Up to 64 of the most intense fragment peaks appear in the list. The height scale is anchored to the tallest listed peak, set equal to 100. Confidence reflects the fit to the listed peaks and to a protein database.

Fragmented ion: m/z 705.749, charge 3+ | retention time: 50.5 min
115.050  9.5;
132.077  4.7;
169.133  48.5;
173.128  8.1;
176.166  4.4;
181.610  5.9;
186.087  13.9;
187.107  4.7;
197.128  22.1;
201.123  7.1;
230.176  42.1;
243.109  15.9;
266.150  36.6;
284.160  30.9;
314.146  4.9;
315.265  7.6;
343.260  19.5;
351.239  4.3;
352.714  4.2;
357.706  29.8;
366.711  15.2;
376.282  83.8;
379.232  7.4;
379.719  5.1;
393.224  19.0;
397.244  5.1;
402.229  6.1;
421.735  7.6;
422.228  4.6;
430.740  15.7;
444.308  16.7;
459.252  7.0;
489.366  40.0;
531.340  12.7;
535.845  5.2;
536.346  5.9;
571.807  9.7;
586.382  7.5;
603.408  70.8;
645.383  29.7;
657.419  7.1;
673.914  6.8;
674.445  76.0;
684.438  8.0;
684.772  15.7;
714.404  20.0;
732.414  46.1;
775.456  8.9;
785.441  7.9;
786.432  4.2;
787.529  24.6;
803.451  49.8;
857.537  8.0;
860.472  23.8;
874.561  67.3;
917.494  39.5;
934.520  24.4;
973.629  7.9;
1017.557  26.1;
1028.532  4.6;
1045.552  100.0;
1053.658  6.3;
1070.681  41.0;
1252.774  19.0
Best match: [+229.1629]-ITSNSAGGQPVSLANLK[+229.1629]
Estimated probability: 99%
Could also be: none found
Formula: C86[13C]8H161N23[15N]2O29 | Monoisotopic mass: 2114.2101 Da | Bond coverage: 16 of 16 | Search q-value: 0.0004 | Stretches of unproven order: none
Ions assigned: 115.05 (int(GG)), 169.13 (int(PV-28)), 173.13 (int(SL-28)), 186.09 (int(GQ)), 187.11 (int(VS)), 197.13 (int(PV)), 201.12 (int(SL)), 243.11 (int(GGQ)), 266.15 (int(PVS-18)), 284.16 (int(PVS)), 314.15 (int(AGGQ)), 315.27 (a1), 343.26 (b1), 376.28 (y1), 397.24 (int(PVSL)), 444.31 (b2), 489.37 (y2), 531.34 (b3), 535.85 (y8^2+), 536.35 (y8^2+ M+1), 586.38 (y3-17), 603.41 (y3), 645.38 (b4), 657.42 (y4-17), 674.45 (y4), 714.40 (b5-18), 732.41 (b5), 775.46 (a6), 785.44 (b6-18), 786.43 (b6-17), 787.53 (y5), 803.45 (b6), 857.54 (y6-17), 860.47 (b7), 874.56 (y6), 917.49 (b8), 973.63 (y7), 1017.56 (a9), 1028.53 (b9-17), 1045.55 (b9), 1053.66 (y8-17), 1070.68 (y8)

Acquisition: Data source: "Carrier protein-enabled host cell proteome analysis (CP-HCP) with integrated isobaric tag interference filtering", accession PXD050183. Sample origin: Escherichia coli. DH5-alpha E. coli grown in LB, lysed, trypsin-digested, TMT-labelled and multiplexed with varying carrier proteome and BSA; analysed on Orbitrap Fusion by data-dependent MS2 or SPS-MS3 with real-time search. Sample details: strain: DH5-alpha; material: cell lysate digest; medium: LB broth. The digestion used trypsin. Fragmentation was carried out by HCD, with Orbitrap Fusion as the instrument.